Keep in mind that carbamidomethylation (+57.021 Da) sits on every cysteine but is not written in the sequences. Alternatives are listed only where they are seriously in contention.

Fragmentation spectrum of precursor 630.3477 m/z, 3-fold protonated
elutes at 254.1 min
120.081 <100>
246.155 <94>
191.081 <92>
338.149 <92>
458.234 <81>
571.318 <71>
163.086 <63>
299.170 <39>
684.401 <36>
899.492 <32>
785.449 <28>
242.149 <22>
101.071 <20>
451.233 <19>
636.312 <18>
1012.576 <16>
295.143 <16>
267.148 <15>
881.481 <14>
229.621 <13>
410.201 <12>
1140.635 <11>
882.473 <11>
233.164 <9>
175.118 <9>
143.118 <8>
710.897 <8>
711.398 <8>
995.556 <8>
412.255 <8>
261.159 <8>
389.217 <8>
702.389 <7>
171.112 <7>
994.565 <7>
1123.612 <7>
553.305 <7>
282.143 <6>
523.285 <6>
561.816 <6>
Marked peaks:
mz,ion
175.118,y1
246.155,y2
458.234,y4
229.621,y4++
571.318,y5
684.401,y6
785.449,y7
899.492,y8
1012.576,y9
1140.635,y10
191.081,b1
338.149,b2
451.233,b3
636.312,b5
553.305,y5-H2O
881.481,y8-H2O
882.473,y8-NH3
994.565,y9-H2O
995.556,y9-NH3
1123.612,y10-NH3
561.816,y10-H2O++
710.897,y13-H2O++
163.086,a1
143.118,int GI-CO
171.112,int GI
233.164,int FL-CO
242.149,int LQ
261.159,int FL
299.170,int LQG
389.217,int FLQ
412.255,int LQGI
101.071,immonium Q
120.081,immonium F
711.398,y13-H2O++ M+1
Peptide call: [Carbamyl]-FFLQGIQLNTILPDAR
Estimated confidence: 99%
Alternatives: none
Modified residues: carbamylation on the N-terminus | Intensity explained: 94% | Organism: Homo sapiens

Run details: This sample is of Homo sapiens origin. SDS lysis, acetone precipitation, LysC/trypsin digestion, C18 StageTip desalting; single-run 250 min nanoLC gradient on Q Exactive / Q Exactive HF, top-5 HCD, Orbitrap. Sample details: material: cell line; strain: 59M. The peptides come from proteins digested with trypsin. Fragmentation | HCD.